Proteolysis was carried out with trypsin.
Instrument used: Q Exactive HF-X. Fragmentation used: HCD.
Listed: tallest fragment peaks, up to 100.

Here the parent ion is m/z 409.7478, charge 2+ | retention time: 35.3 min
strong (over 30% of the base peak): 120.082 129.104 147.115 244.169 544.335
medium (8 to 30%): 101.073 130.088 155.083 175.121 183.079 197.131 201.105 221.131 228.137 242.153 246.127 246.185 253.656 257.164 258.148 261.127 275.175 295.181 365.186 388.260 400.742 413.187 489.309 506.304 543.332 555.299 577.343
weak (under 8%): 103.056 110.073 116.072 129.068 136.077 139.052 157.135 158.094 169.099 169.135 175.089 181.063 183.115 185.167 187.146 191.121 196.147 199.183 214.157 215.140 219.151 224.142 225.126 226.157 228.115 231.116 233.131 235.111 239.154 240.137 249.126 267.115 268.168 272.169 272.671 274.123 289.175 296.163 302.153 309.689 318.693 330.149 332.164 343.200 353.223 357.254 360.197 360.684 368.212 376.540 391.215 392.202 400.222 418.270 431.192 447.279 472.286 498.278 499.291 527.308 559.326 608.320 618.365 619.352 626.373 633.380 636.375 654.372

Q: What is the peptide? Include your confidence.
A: QLAPYVK
Assignment confidence: fairly high
Next best: nothing close

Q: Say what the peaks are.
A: 101.07 (a1+); 129.10 (y1-H2O+); 130.09 (y1-NH3+); 136.08 (imm. Y); 147.12 (y1+); 214.16 (a2+); 224.14 (b2-H2O+); 225.13 (b2-NH3+); 242.15 (b2+); 246.19 (y2+); 253.66 (y4++); 289.18 (y5++); 295.18 (b3-H2O+); 296.16 (b3-NH3+); 332.16 (internal APY); 360.20 (internal PYV); 400.74 (precursor-H2O++); 506.30 (y4+); 555.30 (b5-H2O+); 577.34 (y5+); 654.37 (b6-H2O+)